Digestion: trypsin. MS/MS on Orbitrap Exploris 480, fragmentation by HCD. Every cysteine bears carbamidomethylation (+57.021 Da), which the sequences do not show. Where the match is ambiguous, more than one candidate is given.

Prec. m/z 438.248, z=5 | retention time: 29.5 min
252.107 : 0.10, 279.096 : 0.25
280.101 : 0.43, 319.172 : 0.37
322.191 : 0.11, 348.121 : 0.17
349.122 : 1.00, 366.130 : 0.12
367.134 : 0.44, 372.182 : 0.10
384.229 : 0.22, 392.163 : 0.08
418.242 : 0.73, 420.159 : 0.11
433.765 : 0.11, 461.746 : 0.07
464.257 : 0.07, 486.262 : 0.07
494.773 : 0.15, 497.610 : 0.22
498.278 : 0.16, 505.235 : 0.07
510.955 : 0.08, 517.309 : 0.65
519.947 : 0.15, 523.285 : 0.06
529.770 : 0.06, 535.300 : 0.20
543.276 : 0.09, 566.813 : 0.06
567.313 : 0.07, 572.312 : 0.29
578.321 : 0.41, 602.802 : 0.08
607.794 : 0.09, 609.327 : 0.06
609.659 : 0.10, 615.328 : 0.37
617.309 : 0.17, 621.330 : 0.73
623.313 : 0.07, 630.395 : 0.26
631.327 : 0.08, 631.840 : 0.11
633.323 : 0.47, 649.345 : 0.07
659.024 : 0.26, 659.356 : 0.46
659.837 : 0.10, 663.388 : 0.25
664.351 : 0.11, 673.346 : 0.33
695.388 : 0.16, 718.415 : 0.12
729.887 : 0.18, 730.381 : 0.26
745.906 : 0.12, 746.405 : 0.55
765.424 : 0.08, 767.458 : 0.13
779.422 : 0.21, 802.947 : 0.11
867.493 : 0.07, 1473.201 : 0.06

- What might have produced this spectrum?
  VLLEELTKEHEVHIVVSGR (99%)

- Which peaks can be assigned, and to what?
  y3 319.172
y7^2 384.229
y4 418.242
y8^2 433.765
y13^3 497.610
y9^2 498.278
y5 517.309
b13^3 519.947
y14^3 535.300
y10^2 566.813
y10^2 iso1 567.313
y15^3 578.321
y16^3 621.330
y6 630.395
y11^2 631.327
y17^3 659.024
y17^3 iso1 659.356
y12^2 695.388
y13^2 745.906
y7 767.458
b13^2 779.422

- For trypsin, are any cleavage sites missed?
  1 missed: after K8.